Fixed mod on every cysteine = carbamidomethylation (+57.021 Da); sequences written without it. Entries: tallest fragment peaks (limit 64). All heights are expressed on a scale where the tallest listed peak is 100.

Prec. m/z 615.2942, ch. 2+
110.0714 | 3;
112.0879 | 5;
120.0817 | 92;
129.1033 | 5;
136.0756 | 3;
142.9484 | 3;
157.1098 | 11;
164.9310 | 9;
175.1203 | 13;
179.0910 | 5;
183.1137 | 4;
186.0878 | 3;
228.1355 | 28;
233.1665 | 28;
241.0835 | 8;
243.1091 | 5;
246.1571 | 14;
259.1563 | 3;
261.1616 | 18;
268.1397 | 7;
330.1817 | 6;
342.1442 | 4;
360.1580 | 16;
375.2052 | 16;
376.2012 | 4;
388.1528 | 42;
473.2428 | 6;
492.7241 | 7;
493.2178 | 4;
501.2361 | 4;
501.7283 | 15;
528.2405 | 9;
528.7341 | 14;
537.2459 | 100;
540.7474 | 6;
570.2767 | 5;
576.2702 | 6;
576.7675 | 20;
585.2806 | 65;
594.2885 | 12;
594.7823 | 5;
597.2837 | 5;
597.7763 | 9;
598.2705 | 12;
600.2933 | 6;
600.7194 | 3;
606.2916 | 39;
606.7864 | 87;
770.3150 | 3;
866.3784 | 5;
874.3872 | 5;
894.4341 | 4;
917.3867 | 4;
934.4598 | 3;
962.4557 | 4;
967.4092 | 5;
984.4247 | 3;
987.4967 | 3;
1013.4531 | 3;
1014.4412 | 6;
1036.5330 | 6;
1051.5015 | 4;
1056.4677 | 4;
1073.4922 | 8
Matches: no peptide assigned

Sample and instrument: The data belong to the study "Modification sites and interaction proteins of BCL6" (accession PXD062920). Taxonomy: Homo sapiens. BCL6 immunoprecipitation, gel band excision, in-gel trypsin digestion; LC-MS/MS on Orbitrap Fusion Lumos. Protease for the digest: trypsin. Recorded with HCD fragmentation (instrument: Orbitrap Fusion Lumos).